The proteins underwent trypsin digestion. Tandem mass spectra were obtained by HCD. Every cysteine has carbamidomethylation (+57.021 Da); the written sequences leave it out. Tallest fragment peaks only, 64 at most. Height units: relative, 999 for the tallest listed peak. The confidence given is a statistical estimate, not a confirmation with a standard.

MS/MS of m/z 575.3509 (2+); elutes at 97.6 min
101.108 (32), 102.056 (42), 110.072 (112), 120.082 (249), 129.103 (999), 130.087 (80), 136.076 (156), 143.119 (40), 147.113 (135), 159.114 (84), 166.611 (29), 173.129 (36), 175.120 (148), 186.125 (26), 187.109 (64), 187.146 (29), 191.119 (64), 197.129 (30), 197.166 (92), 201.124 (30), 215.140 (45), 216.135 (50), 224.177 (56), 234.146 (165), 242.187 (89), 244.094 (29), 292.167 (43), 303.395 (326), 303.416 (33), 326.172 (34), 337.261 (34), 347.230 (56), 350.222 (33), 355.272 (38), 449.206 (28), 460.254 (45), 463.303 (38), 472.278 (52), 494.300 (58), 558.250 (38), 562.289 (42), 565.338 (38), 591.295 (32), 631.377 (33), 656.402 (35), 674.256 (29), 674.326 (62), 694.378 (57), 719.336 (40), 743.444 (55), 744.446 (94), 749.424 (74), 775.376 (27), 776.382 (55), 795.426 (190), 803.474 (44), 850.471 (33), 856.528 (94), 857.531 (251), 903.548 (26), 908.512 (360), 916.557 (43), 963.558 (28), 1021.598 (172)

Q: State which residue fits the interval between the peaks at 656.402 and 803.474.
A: The spacing comes out at 147.072. That corresponds to phenylalanine (F), residue mass 147.068.

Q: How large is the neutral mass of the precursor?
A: First m/z − 1.00728, then × 2: 1148.687 Da.

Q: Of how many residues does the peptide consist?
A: The peptide has 10 residues.

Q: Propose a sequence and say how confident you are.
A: {"KLLTEAFLSK": "secure, 99%"}

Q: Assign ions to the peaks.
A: a1+ 101.108 | imm. E 102.056 | imm. F 120.082 | y1-H2O+ 129.103 | y1-NH3+ 130.087 | y1+ 147.113 | y2-H2O+ 216.135 | b2-H2O+ 224.177 | y2+ 234.146 | b2+ 242.187 | b3-H2O+ 337.261 | y3+ 347.230 | b3+ 355.272 | int TEAF 449.206 | y4+ 494.300 | y5+ 565.338 | b6+ 656.402 | y6+ 694.378 | y7+ 795.426 | b7+ 803.474 | y8+ 908.512 | b8+ 916.557 | y9+ 1021.598

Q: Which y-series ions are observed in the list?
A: y1, y2, y3, y4, y5, y6, y7, y8 and y9.